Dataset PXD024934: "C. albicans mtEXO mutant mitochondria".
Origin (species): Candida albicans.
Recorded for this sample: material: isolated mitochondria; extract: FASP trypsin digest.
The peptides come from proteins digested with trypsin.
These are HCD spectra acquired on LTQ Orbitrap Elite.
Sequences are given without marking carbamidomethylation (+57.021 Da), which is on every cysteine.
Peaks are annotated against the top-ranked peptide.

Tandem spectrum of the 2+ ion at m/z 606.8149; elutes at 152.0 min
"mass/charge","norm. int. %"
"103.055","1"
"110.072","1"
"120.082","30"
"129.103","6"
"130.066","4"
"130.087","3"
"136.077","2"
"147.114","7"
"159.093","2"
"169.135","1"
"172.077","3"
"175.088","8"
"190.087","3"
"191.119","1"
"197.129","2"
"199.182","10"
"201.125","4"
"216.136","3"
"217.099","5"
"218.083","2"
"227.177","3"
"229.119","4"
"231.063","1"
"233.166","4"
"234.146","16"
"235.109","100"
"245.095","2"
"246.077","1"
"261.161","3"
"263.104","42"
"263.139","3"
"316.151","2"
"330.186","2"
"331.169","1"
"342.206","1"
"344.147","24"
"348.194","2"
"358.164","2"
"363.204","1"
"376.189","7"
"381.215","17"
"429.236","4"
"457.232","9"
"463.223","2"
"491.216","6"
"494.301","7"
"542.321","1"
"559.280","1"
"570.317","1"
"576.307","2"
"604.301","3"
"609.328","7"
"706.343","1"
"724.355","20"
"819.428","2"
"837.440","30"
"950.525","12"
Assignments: y1 +K = 147.11 | y2 +S = 234.15 | y3 +F = 381.22 | y4 +L = 494.30 | y5 +D = 609.33 | y6 +D = 724.36 | y7 +I = 837.44 | y8 +I = 950.53 | b2 +DF = 263.10 | b3 +I = 376.19 | b5 +ID = 604.30 | y1-H2O = 129.10 | y1-NH3 = 130.09 | y2-H2O = 216.14 | y3-H2O = 363.20 | y6-H2O = 706.34 | y7-H2O = 819.43 | b2-H2O = 245.10 | a2 = 235.11 | a3 = 348.19 | a5 = 576.31 | II-CO internal = 199.18 | ID-CO internal = 201.13 | II internal = 227.18 | ID internal = 229.12 | DD internal = 231.06 | FI-CO internal = 233.17 | FI internal = 261.16 | IID internal = 342.21 | IDD internal = 344.15 | IIDD internal = 457.23 | DLFS internal = 463.22 | DDLF internal = 491.22 | immonium F = 120.08
Rank 1: DFIIDDLFSK
Confidence in the match: almost certain, 99%
Other candidates: none
Modified residues: none | Molecular formula: C57H85N11O18 | Calculated monoisotopic mass: 1211.6074 Da | Explained intensity: 88% | Bonds covered: 8 of 9 | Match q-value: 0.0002 | Source protein: Delta(24(24(1)))-sterol reductase (ERG4, A0A1D8PJ25) | Precursor neutral mass: 1211.615 Da